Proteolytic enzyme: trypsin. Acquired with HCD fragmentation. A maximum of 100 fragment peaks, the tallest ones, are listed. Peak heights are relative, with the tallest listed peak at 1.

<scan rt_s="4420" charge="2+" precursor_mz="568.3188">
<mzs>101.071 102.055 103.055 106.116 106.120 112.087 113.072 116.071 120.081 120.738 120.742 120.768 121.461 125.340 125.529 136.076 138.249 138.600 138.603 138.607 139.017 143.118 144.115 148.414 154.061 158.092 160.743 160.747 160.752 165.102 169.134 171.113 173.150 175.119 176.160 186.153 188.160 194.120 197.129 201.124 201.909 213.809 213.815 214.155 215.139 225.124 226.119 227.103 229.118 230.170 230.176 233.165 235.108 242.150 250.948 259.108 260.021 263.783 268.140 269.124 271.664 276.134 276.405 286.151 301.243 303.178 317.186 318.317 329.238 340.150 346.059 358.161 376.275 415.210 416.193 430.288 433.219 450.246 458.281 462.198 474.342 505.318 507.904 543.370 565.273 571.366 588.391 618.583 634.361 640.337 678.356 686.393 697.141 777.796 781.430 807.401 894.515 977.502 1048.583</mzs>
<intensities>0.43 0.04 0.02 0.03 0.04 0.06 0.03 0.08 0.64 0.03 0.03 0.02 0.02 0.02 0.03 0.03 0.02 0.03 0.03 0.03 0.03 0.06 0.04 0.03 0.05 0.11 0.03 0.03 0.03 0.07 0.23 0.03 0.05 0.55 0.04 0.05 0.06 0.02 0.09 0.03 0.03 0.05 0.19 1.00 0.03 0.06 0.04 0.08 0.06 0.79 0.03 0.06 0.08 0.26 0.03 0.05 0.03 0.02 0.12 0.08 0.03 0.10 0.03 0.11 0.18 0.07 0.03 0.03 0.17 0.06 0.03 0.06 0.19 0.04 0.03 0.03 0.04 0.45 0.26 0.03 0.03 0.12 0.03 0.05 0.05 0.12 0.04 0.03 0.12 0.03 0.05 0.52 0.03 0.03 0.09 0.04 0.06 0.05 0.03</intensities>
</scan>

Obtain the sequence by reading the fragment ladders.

Charge 2+ and m/z 568.3188 put the neutral mass of the precursor at 1134.623 Da.

y ions, from the C-terminus, starting at water plus a proton (19.018):
y1 175.119: +156.101 = R
y2 303.178: +128.059 = Q
y3 450.246: +147.068 = F
y4 565.273: +115.027 = D
y5 678.356: +113.083 = L/I
y6 807.401: +129.045 = E
From the final y ion to the whole peptide (MH+): 328.23 = V with the terminal +229.16

b series (read from the N-terminus; start 1.007, a proton):
b1 329.238: +328.231 = V with the terminal +229.16
b2 458.281: +129.043 = E
b3 571.366: +113.085 = L/I
b4 686.393: +115.027 = D
Gap between the last b ion and the whole peptide (MH+, less water): 431.23 = an open gap

[+229.1629]-VELDFQR is the matched peptide, and its calculated mass is 1134.624 Da. Telling L from I takes more than these masses.

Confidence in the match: 0.99
Fragment matches: imm Q (101.071), imm E (102.055), imm R-NH3 (112.087), imm F (120.081), y1-NH3 (158.092), y1 (175.119), whole tag (230.170), y2-NH3 (286.151), a1 (301.243), y2 (303.178), b1 (329.238), int ELD-H2O (340.150), int ELD (358.161), a2 (430.288), y3-NH3 (433.219), y3 (450.246), b2 (458.281), a3 (543.370), y4 (565.273), b3 (571.366), y5 (678.356), b4 (686.393), y6 (807.401)